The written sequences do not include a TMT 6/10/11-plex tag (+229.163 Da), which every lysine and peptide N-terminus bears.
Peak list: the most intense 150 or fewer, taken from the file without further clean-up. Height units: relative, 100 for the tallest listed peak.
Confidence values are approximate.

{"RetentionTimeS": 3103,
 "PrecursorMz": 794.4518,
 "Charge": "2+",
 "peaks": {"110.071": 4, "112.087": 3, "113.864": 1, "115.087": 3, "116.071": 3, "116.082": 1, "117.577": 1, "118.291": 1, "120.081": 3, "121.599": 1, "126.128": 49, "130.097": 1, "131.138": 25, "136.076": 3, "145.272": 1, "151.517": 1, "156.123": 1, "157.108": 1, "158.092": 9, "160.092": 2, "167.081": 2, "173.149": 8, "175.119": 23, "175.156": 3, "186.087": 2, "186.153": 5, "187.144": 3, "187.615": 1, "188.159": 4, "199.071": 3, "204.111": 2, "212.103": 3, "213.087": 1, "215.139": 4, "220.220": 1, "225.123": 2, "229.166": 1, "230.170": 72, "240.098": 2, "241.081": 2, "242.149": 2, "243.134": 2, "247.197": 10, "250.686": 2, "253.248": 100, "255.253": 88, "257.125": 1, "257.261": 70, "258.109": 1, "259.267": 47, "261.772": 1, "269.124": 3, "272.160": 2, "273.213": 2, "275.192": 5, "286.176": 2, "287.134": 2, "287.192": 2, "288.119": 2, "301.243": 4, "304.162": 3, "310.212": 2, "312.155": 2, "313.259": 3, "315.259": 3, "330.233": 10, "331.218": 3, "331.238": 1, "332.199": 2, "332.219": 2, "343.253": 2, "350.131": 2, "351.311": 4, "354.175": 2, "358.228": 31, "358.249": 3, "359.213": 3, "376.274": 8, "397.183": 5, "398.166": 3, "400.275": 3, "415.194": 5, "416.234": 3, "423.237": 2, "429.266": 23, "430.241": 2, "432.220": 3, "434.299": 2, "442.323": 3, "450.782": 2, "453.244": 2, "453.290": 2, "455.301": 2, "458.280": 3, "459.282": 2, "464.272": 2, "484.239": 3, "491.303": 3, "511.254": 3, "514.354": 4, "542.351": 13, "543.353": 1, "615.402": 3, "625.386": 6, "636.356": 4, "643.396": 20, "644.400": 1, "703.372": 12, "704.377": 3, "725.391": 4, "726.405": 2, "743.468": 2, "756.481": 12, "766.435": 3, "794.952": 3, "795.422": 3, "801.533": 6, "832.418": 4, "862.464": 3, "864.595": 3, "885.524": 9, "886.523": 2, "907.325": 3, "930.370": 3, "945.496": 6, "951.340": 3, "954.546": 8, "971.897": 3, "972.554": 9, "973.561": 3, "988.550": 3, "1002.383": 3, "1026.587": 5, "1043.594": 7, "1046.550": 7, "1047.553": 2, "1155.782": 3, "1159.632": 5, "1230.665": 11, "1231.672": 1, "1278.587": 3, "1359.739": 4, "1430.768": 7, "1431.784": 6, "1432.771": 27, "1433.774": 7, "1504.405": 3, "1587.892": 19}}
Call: QALTLESAIQER
Match confidence: 99%
PTMs: only the fixed ones | Chemical formula: C65[13C]4H119N18[15N]O23 | Calculated monoisotopic mass: 1586.8831 Da | Backbone bonds with an ion: 11 of 11 | Source protein: Mitochondrial fission 1 protein (KIW84_020528, A0A9D5B7G4) | Location: 129-140 | Protein's organism: Pisum sativum
Peaks accounted for: 175.119 -> y1 | 304.162 -> y2 | 432.220 -> y3 | 703.372 -> y6 | 832.418 -> y7 | 945.496 -> y8 | 1046.550 -> y9 | 1159.632 -> y10 | 1230.665 -> y11 | 358.228 -> b1 | 429.266 -> b2 | 542.351 -> b3 | 643.396 -> b4 | 756.481 -> b5 | 885.524 -> b6 | 972.554 -> b7 | 1043.594 -> b8 | 157.108 -> y1-H2O | 158.092 -> y1-NH3 | 287.134 -> y2-NH3 | 415.194 -> y3-NH3 | 625.386 -> b4-H2O | 954.546 -> b7-H2O | 330.233 -> a1 | 514.354 -> a3 | 615.402 -> a4 | 1587.892 -> precursor | 272.160 -> internal SAI | 286.176 -> internal ALT | 288.119 -> internal ESA | 112.087 -> immonium R-NH3 | 230.170 -> whole tag | 126.128 -> tag reporter | 131.138 -> tag reporter | 331.238 -> a1 isotope | 543.353 -> b3 isotope | 644.400 -> b4 isotope | 704.377 -> y6 isotope | 886.523 -> b6 isotope | 973.561 -> b7 isotope | 1047.553 -> y9 isotope | 1231.672 -> y11 isotope

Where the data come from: Sample source (organism): Lathyrus oleraceus subsp. oleraceus. Experimental condition: material: seed protein isolate. Digestion was done with trypsin. Instrument: Q Exactive.